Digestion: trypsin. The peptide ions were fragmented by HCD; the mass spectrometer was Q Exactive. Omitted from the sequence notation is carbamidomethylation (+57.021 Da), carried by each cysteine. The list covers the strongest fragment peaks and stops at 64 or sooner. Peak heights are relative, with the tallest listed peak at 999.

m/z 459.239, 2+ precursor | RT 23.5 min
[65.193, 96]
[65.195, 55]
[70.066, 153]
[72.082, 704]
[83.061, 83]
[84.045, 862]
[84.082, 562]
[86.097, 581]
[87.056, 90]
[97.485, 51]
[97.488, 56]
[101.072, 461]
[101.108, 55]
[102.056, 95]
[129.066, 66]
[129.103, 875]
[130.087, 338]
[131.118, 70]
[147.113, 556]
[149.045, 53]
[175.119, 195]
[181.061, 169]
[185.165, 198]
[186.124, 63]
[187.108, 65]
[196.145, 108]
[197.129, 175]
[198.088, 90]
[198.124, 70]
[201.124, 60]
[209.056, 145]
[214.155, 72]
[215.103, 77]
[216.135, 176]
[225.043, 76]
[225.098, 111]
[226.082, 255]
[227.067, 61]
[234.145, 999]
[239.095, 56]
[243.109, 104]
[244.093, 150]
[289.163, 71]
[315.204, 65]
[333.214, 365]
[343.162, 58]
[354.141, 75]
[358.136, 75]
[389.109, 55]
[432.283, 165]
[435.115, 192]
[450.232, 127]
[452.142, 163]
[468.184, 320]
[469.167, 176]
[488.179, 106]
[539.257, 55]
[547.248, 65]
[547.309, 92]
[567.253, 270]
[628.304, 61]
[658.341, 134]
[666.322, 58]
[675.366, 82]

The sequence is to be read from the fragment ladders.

For precursor m/z 459.239 and charge 2+: neutral mass 916.463 Da.

Beginning at water plus a proton (19.018), read the y ions from the C-terminus:
y1 147.113: +128.095 = K
y2 234.145: +87.032 = S
y3 333.214: +99.069 = V
y4 432.283: +99.069 = V
y5 547.309: +115.026 = D
y6 675.366: +128.057 = Q
From the final y ion to the full peptide (MH+): 242.10 = a gap (could be N + Q, in either order)

So far the sequence reads (242.10 Da)QDVVSK, with masses in place of the unread parts.

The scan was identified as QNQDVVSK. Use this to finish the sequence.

242.10 = QN (calculated 242.102)
Its calculated mass is 916.461 Da, and the precursor gives 916.463.

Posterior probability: 0.99
Peak labels: 234.15 -> y(2), 129.10 -> y(1)-H2O, 84.05 -> imm(Q-NH3), 72.08 -> imm(V), 84.08 -> imm(K-NH3), 147.11 -> y(1), 101.07 -> a(1), 333.21 -> y(3), 130.09 -> y(1)-NH3, 468.18 -> b(4)-H2O, 567.25 -> b(5)-H2O, 226.08 -> b(2)-NH3, 469.17 -> b(4)-NH3, 216.14 -> y(2)-H2O, 432.28 -> y(4), 244.09 -> internal QD, 658.34 -> y(6)-NH3, 450.23 -> prec-H2O++, 225.10 -> b(2)-H2O, 243.11 -> b(2), 547.31 -> y(5), 87.06 -> imm(N), 675.37 -> y(6), 215.10 -> internal DV, 354.14 -> b(3)-NH3, 358.14 -> internal NQD, 187.11 -> internal VS, 315.20 -> y(3)-H2O, 666.32 -> b(6)-H2O, 343.16 -> internal QDV, 101.11 -> imm(K)